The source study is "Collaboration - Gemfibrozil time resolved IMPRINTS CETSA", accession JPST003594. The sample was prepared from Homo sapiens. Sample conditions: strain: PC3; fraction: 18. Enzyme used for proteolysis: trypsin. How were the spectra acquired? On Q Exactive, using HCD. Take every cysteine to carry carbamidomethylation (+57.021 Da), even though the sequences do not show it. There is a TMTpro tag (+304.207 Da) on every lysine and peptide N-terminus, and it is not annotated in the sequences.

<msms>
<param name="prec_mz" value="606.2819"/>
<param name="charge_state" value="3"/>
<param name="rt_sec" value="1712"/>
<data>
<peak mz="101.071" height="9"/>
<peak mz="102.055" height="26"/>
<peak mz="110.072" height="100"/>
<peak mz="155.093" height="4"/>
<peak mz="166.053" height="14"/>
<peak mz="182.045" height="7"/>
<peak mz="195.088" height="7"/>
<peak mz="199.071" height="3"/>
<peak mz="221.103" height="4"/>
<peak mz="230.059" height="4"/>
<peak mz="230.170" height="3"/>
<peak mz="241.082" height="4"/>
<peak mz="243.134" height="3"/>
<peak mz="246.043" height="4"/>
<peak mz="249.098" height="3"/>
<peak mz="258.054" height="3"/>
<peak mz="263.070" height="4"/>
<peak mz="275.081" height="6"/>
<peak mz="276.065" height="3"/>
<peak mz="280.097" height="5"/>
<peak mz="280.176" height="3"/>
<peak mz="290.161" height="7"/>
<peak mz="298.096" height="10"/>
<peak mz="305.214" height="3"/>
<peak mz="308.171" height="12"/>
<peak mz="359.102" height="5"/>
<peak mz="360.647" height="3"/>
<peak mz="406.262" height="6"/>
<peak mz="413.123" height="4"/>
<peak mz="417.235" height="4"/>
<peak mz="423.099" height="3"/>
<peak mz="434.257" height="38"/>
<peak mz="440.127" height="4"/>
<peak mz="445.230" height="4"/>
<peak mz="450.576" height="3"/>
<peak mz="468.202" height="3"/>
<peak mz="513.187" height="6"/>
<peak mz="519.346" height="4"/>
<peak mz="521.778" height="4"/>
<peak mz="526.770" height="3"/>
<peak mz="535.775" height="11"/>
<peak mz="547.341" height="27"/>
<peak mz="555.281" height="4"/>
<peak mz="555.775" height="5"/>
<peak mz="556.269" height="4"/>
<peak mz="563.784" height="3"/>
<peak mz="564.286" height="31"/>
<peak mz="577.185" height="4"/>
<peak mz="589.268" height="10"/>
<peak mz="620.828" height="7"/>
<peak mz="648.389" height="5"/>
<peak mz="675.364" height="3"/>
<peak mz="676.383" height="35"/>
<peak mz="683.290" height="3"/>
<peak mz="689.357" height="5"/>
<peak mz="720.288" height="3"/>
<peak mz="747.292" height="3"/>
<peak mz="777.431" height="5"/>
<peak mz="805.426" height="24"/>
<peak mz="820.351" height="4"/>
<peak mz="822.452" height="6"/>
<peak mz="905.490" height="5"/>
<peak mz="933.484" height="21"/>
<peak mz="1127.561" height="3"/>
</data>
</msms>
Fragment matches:
- imm Q, 101.071
- imm E, 102.055
- imm H, 110.072
- y1, 166.053
- int(HG), 195.088
- int(LE), 243.134
- y2-NH3, 263.070
- int(CN), 275.081
- y2, 280.097
- int(HC), 298.096
- whole tag, 305.214
- int(HGI), 308.171
- a1, 406.262
- y3-NH3, 423.099
- b1, 434.257
- y3, 440.127
- int(HGIH), 445.230
- int(GIHC), 468.202
- y4-CH4SO, 513.187
- a2, 519.346
- b6-H2O 2+, 526.770
- b6 2+, 535.775
- b2, 547.341
- b7-H2O 2+, 555.281
- b7-NH3 2+, 555.775
- b7 2+, 564.286
- y4, 577.185
- b8 2+, 620.828
- a3, 648.389
- b3, 676.383
- y11-H2O 2+, 683.290
- b9 2+, 689.357
- y6, 747.292
- a4, 777.431
- b4, 805.426
- y7-CH4SO, 820.351
- a5, 905.490
- b5, 933.484
- b7, 1127.561
Peptide call: ELEEQHGIHCNM[Oxidation] [0.99]
Formula: C68[13C]7H118N20[15N]2O26S2
Share of listed intensity explained: 82%
Backbone bonds with an ion: 11 of 11
Protein match: Transaldolase (TALDO1, P37837)
Position in protein: 155-166
Measured neutral mass: 1815.824 Da
Termini: one end was not made by the enzyme
Order taken from the database: none